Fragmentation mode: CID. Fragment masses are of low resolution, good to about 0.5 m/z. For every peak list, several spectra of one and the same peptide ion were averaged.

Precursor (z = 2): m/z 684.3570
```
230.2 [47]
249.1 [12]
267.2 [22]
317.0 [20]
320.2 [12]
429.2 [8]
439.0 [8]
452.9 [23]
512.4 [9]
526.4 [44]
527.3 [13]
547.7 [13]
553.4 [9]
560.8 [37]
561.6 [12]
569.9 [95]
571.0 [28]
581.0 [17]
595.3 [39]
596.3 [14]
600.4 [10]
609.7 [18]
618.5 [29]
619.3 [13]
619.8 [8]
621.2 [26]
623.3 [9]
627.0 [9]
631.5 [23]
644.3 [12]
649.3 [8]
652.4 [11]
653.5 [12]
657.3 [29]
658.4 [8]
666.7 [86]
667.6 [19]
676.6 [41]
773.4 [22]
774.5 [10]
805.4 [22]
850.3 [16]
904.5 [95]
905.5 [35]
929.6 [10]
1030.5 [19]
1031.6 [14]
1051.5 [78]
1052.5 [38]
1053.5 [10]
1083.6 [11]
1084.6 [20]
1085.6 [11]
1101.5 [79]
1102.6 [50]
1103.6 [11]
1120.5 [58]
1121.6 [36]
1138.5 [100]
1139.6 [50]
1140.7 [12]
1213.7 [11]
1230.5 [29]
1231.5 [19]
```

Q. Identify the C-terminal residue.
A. Asparagine, written N.

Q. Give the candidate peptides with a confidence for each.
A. HEATRPLVFSPN (confidence 99%)

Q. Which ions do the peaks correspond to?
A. y2+ at 230.2 | y3+ at 317.0 | y6+ at 676.6 | y7+ at 773.4 | y8+ at 929.6 | y9+ at 1030.5 | y10+ at 1101.5 | y11+ at 1230.5 | b2+ at 267.2 | b4+ at 439.0 | b5+ at 595.3 | b7+ at 805.4 | b8+ at 904.5 | b8++ at 452.9 | b9+ at 1051.5 | b9++ at 526.4 | b10+ at 1138.5 | b10++ at 569.9 | b11++ at 618.5 | y10-H2O+ at 1083.6 | y10-NH3+ at 1084.6 | b2-H2O+ at 249.1 | b3-H2O+ at 320.2 | b10-H2O+ at 1120.5 | b5+ isotope at 596.3 | y7+ isotope at 774.5 | b8+ isotope at 905.5 | y9+ isotope at 1031.6 | b9+ isotope at 1052.5 | y10-NH3+ isotope at 1085.6 | y10+ isotope at 1102.6 | b10-H2O+ isotope at 1121.6 | b10+ isotope at 1139.6 | y11+ isotope at 1231.5

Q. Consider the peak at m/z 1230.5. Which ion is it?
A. For m/z 1230.5, the assignment is y11+: the last 11 residues (EATRPLVFSPN), charge 1+.